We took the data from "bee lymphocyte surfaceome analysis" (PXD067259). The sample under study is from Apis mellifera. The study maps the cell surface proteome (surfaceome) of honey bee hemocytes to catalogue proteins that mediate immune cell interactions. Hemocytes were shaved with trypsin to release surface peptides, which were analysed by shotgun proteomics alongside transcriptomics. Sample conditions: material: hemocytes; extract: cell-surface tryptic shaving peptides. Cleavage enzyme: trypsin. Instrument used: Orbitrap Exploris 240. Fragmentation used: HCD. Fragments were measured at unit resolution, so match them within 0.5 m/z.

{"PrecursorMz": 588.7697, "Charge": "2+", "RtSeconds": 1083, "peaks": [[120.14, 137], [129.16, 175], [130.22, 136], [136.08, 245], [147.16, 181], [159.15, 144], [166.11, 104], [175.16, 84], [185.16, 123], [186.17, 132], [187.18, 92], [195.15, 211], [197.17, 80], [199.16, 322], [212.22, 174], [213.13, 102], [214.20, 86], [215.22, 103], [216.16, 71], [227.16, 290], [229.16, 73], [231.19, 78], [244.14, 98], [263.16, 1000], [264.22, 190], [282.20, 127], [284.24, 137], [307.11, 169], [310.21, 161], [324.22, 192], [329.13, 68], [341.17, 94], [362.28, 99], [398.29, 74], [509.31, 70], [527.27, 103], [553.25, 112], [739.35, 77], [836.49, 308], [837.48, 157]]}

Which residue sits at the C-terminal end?
Lysine, symbol K.

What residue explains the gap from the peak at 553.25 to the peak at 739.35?
That is a gap of 186.10, so it matches tryptophan (W) (residue mass 186.08).

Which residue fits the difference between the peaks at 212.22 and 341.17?
gap=128.95; residue=glutamate (E); residue mass=129.04

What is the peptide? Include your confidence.
NPEPWNEYK (99%)

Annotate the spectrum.
  147.16 y1 +K
  310.21 y2 +Y
  553.25 y4 +NE
  739.35 y5 +W
  836.49 y6 +P
  212.22 b2 +NP
  341.17 b3 +E
  129.16 y1-H2O
  195.15 b2-NH3
  324.22 b3-NH3
  136.08 imm(Y)
  159.15 imm(W)
  837.48 y6 iso1

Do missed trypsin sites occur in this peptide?
None.